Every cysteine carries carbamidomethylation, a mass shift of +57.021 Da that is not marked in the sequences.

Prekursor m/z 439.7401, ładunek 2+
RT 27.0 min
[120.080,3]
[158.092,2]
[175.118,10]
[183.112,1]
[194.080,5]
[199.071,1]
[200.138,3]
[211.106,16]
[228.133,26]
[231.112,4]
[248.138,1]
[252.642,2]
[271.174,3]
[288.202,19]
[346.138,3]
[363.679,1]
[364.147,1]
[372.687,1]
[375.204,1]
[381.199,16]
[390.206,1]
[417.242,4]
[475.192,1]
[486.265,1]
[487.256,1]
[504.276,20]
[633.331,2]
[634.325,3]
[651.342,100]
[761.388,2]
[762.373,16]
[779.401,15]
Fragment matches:
y1 175.118
y2 288.202
y3 417.242
y4 504.276
y4^2+ 252.642
y5 651.342
y6 779.401
y6^2+ 390.206
b2 228.133
b3 375.204
y1-NH3 158.092
y2-NH3 271.174
y4-H2O 486.265
y5-H2O 633.331
y5-NH3 634.325
y6-H2O 761.388
y6-NH3 762.373
y6-H2O^2+ 381.199
b2-NH3 211.106
a2 200.138
int FSE-H2O 346.138
int FSE 364.147
F immonium 120.080
Possible identities:
1) VQFSEIR | 0.99
Modifications: none | Precursor mass error: -0.1 ppm | Matched intensity: 94% | Cleavages seen: 6 of 6 | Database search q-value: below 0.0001 | Observed mass: 877.466 Da | Residues whose order the peaks leave open: none

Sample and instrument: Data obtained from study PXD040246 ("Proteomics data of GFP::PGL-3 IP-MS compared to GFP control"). Source organism: Caenorhabditis elegans. The peptides come from proteins digested with trypsin. How were the spectra acquired? On Orbitrap Exploris 480, using HCD.